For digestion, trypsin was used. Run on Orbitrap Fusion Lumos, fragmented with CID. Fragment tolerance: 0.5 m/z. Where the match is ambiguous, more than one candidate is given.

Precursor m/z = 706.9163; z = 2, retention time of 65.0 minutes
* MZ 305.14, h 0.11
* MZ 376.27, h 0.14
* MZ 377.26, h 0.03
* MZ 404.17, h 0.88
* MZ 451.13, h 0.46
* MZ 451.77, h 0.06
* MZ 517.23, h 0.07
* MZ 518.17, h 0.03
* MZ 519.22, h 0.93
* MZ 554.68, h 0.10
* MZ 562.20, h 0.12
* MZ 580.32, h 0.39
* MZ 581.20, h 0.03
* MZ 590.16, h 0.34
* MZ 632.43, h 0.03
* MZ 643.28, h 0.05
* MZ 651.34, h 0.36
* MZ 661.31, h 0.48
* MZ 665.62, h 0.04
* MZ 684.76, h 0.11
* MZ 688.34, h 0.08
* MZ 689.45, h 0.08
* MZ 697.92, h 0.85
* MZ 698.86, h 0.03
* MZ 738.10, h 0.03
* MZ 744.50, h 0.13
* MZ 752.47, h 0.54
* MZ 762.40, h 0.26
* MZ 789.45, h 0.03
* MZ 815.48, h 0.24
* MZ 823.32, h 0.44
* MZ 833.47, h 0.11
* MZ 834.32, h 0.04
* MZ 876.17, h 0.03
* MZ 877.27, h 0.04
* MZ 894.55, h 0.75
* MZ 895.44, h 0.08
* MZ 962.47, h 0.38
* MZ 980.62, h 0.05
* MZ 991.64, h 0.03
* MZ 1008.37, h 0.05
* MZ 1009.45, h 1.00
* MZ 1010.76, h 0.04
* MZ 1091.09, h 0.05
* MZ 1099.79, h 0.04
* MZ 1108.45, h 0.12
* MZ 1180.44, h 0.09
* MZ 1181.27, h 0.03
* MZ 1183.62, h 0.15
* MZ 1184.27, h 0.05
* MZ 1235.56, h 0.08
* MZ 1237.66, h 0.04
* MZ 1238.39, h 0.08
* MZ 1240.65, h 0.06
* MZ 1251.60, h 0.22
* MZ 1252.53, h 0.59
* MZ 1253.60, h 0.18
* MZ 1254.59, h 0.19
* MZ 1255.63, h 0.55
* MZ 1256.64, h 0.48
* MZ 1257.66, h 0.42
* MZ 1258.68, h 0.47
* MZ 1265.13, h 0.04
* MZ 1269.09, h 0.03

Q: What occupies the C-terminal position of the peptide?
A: Lysine, i.e. K.

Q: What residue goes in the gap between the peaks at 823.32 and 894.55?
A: Gap of 71.23 observed, consistent with residue mass 71.04 for alanine (A).

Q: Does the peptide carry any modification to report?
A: Yes, specifically a TMTpro tag on the N-terminus and a TMTpro tag on K8.

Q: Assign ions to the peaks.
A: 451.13 y1 | 580.32 y2 | 651.34 y3 | 752.47 y4 | 823.32 y5 | 894.55 y6 | 1009.45 y7 | 404.17 b1 | 519.22 b2 | 590.16 b3 | 661.31 b4 | 762.40 b5 | 833.47 b6 | 962.47 b7 | 643.28 b4-H2O | 744.50 b5-H2O | 815.48 b6-H2O | 376.27 a1 | 562.20 a3 or y2-H2O | 697.92 precursor-H2O^2 | 581.20 y2 iso1 | 834.32 b6 iso1 | 895.44 y6 iso1

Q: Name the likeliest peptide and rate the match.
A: (tmtpro)-VDAATAEK(tmtpro)
Estimated confidence: 0.99

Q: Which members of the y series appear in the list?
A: y1, y2, y3, y4, y5, y6 and y7.